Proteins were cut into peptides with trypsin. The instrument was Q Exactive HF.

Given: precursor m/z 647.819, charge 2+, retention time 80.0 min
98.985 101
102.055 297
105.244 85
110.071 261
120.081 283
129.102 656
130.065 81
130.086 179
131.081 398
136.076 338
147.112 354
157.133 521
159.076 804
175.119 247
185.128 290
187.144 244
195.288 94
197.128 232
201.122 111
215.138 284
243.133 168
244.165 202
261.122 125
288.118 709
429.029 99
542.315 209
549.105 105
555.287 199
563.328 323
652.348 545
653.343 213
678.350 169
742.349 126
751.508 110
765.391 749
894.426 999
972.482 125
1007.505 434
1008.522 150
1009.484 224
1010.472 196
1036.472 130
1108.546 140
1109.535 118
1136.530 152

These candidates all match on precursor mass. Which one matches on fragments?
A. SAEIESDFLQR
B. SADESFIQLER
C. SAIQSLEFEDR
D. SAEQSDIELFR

Candidate A, SAEIESDFLQR.

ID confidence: 99%
Assignments: 175.119 = y1+ | 563.328 = y4+ | 678.350 = y5+ | 765.391 = y6+ | 894.426 = y7+ | 1007.505 = y8+ | 159.076 = b2+ | 288.118 = b3+ | 131.081 = a2+ | 215.138 = int EI-CO | 243.133 = int EI | 102.055 = imm E | 120.081 = imm F